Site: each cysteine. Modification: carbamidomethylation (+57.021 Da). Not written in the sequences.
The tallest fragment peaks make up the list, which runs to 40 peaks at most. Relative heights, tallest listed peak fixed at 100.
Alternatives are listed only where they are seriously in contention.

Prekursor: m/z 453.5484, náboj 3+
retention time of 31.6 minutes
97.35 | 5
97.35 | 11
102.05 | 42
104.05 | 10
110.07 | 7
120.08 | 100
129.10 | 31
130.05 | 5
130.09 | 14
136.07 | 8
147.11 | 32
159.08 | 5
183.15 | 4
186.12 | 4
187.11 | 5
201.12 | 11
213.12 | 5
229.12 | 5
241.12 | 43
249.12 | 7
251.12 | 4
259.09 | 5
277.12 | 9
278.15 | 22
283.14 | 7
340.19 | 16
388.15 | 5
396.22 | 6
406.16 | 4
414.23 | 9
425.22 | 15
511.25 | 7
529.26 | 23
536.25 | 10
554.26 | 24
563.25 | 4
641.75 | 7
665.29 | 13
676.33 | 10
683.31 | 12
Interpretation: DGKLDFEEFMK
Certainty: near certain
Next best: none
Modified residues: none; Calculated mass: 1357.6224 Da; Error: +0.7 ppm; Share of listed intensity explained: 77%; Bond coverage: 7 of 10; Measured neutral mass: 1357.623 Da; Stretches of unproven order: D1-L4
Matched peaks: 147.11 (y(1) +K), 278.15 (y(2) +M), 425.22 (y(3) +F), 554.26 (y(4) +E), 683.31 (y(5) +E), 414.23 (b(4)), 529.26 (b(5) +D), 676.33 (b(6) +F), 129.10 (y(1)-H2O), 130.09 (y(1)-NH3), 536.25 (y(4)-H2O), 665.29 (y(5)-H2O), 283.14 (b(3)-H2O), 396.22 (b(4)-H2O), 511.25 (b(5)-H2O), 186.12 (internal-GK), 201.12 (internal-LD-CO), 229.12 (internal-LD), 249.12 (internal-FE-CO), 259.09 (internal-EE), 277.12 (internal-FE), 388.15 (internal-FEE-H2O), 406.16 (internal-FEE), 102.05 (immonium E), 104.05 (immonium M), 120.08 (immonium F)

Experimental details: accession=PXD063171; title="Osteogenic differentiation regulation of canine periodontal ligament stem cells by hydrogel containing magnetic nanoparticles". The sample was sourced from Canis lupus lupus. The sample: material: periodontal ligament stem cells. Proteins were cut into peptides with trypsin. The mass spectrometer used for acquisition was Q Exactive.